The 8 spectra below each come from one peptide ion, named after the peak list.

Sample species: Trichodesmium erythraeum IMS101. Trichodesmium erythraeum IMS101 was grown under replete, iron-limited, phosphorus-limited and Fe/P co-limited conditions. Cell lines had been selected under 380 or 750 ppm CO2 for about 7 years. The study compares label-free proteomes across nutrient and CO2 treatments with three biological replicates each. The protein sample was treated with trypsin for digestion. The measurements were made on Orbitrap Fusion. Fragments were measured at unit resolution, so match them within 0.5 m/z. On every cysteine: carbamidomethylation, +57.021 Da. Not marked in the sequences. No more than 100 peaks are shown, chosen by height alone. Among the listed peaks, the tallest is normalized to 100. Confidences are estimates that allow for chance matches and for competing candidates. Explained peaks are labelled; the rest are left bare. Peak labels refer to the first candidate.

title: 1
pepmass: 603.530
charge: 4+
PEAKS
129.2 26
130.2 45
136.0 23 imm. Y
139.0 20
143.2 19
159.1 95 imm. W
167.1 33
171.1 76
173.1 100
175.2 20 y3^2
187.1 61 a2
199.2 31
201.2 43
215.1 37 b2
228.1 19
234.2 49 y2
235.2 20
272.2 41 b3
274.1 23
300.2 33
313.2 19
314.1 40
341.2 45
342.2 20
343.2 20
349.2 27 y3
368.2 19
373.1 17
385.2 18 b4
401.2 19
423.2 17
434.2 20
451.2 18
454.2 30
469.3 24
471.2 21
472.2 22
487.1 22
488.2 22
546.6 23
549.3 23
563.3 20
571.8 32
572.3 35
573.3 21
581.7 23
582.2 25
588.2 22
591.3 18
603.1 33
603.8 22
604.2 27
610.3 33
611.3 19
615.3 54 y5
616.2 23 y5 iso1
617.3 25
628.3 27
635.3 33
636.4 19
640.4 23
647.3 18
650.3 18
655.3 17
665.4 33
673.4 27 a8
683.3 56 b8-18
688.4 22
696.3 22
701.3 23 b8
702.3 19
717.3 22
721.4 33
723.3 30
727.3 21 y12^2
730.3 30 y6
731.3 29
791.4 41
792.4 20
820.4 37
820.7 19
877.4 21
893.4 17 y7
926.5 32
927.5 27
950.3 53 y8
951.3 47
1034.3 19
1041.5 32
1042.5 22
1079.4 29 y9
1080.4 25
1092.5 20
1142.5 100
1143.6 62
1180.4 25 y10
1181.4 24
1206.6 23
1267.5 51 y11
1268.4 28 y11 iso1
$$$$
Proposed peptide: ITGLGGTTIGSWSTEGYDHEDSK 99%
Intensity explained: 27%
Bonds covered: 14 of 22

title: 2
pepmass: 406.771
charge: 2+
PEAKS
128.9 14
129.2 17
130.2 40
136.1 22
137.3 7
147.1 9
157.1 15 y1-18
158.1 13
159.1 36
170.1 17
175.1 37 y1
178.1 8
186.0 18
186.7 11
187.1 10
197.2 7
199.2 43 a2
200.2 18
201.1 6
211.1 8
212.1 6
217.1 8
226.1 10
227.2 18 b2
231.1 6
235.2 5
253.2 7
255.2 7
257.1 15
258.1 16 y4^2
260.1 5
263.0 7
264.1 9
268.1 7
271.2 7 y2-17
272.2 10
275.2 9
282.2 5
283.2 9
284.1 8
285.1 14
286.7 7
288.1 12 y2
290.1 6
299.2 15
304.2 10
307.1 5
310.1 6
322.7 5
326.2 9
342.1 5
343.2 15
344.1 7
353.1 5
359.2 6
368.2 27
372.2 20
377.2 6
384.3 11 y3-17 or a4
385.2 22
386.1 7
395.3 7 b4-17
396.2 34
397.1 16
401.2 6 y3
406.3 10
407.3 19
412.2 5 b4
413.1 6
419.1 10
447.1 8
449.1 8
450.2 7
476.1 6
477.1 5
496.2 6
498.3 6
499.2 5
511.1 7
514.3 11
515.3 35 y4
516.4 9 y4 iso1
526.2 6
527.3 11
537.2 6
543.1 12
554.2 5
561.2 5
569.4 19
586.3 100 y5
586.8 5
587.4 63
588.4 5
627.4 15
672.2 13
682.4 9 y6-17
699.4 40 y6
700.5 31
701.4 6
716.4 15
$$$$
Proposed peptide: ILANILR 95%; alternatively IIAINLR 5%
The fragments do not clearly separate these candidates.
Intensity explained: 27%
Bonds covered: 6 of 6

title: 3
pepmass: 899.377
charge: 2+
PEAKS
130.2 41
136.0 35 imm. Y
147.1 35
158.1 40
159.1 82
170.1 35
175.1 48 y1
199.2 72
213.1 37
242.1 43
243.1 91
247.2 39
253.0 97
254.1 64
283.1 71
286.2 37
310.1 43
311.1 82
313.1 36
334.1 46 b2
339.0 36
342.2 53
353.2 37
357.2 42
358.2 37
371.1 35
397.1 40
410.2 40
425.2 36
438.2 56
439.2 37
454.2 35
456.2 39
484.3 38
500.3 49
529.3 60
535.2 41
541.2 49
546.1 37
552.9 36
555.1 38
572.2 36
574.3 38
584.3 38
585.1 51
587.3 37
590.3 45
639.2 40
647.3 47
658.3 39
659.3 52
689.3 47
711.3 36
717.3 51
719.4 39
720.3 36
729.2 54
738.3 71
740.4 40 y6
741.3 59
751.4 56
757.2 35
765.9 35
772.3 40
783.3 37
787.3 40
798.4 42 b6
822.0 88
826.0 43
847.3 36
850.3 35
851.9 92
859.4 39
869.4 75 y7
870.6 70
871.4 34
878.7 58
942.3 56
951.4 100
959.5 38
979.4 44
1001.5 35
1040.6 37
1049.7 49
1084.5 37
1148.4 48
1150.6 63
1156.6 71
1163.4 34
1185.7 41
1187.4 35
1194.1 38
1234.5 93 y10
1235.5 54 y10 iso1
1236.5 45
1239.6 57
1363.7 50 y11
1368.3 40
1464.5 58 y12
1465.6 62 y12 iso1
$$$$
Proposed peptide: WM[Oxidation]TESFMESYLSDR 90%
Intensity explained: 12%
Bonds covered: 7 of 13

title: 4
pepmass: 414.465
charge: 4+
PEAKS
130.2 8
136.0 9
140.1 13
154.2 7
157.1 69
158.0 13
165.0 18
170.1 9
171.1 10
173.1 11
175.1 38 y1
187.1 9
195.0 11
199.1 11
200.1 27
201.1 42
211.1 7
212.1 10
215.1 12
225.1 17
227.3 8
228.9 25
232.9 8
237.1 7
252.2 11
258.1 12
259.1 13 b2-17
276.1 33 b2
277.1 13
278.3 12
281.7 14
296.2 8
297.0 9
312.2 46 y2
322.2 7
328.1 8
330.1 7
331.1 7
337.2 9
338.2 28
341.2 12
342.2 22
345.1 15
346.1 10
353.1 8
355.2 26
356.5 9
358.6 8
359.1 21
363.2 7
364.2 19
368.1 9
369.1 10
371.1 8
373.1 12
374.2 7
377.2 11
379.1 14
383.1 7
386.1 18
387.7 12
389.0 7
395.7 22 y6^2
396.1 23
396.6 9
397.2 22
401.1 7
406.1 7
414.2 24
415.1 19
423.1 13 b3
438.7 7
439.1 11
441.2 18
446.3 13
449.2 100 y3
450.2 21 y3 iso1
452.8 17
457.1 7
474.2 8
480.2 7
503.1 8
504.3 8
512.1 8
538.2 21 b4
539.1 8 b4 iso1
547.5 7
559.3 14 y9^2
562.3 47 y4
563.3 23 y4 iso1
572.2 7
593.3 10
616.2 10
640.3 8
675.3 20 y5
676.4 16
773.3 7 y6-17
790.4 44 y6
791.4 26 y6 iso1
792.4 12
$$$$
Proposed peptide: M[Oxidation]QFDTLIDLLHHR 99%
Intensity explained: 32%
Bonds covered: 9 of 12

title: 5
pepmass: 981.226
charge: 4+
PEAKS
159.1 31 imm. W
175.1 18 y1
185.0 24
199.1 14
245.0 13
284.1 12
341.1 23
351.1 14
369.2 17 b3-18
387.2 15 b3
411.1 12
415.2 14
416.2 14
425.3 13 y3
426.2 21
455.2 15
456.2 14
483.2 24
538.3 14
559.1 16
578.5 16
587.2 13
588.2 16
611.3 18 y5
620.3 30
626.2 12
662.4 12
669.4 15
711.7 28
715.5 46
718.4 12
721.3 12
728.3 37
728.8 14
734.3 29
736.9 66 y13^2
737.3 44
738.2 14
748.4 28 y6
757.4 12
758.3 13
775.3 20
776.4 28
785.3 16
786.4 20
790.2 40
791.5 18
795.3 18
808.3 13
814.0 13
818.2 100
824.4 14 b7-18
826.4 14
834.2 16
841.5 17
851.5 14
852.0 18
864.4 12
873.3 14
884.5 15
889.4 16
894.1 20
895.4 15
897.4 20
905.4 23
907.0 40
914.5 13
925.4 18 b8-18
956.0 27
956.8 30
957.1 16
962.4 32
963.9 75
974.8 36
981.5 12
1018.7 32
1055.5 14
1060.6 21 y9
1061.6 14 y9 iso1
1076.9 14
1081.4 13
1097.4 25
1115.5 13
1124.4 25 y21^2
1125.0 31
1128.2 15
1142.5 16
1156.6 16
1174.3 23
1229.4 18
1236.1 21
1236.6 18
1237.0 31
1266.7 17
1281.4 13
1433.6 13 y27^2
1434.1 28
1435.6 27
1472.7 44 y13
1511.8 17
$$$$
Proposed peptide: EAWLDQVTIPATNVHPMETGSGDPEADALKHDAHLR 90%
Intensity explained: 16%
Bonds covered: 9 of 35

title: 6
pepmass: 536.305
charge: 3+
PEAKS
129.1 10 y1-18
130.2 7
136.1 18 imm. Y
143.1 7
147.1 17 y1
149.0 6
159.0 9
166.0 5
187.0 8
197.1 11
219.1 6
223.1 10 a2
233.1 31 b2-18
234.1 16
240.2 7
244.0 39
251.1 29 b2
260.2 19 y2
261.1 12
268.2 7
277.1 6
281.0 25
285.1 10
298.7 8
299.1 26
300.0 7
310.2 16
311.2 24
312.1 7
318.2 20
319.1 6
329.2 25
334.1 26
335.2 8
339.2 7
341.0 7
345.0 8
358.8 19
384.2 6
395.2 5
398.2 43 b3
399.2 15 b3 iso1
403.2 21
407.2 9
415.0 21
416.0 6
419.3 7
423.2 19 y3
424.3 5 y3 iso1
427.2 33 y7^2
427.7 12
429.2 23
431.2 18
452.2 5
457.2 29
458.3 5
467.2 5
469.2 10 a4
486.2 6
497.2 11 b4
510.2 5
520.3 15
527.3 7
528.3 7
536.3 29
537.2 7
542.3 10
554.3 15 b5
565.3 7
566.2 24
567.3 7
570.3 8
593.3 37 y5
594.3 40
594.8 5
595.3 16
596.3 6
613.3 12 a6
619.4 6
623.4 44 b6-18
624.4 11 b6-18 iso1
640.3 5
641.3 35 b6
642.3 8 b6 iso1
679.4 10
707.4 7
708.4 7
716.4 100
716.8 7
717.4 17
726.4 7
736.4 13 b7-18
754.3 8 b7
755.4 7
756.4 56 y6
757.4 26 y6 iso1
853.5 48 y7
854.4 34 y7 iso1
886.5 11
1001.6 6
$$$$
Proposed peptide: IHFVGSLPYGLYLK 99%
Intensity explained: 39%
Bonds covered: 11 of 13

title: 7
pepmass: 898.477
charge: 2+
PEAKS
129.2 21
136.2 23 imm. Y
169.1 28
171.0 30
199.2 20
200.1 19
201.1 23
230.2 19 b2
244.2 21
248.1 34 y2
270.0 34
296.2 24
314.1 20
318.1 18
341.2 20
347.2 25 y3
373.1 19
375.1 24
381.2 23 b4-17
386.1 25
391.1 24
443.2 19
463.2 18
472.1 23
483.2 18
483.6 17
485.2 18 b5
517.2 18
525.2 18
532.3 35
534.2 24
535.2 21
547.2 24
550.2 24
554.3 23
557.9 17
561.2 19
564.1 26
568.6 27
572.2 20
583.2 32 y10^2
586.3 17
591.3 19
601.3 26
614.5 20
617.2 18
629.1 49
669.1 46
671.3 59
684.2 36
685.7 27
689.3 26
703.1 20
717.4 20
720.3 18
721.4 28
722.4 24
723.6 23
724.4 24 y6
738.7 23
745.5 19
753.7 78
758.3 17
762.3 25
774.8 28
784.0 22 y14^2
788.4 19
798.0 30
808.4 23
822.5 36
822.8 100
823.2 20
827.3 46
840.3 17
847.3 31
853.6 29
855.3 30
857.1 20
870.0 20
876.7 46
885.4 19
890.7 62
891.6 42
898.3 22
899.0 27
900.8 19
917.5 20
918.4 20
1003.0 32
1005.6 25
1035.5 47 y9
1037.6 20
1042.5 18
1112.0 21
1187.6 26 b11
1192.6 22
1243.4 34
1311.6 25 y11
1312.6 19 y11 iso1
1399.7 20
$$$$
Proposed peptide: KTPASFEPTIDYVVTK 90%
Intensity explained: 13%
Bonds covered: 8 of 15

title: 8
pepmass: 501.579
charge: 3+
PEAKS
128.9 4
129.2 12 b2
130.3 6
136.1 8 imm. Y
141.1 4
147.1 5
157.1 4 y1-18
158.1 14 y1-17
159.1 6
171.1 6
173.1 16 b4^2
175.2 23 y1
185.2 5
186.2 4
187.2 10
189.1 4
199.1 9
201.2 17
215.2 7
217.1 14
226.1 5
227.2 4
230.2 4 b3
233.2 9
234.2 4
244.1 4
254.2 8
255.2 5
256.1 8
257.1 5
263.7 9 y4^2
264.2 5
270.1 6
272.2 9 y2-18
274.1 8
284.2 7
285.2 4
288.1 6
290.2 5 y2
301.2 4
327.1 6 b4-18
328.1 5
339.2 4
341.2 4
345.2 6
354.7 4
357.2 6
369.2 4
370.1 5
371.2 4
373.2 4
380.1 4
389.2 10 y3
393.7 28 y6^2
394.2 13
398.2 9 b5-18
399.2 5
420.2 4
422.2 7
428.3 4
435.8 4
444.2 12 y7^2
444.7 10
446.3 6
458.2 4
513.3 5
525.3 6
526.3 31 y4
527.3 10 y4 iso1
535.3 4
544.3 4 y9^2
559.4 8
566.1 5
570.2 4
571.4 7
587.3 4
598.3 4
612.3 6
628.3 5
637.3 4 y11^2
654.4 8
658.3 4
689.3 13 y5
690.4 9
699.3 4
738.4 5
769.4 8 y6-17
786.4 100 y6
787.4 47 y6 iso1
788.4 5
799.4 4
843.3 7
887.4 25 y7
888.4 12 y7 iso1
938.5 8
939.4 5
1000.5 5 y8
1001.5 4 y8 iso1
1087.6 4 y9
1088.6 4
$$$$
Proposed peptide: GATDASLTPYHVDR 99%
Intensity explained: 51%
Bonds covered: 12 of 13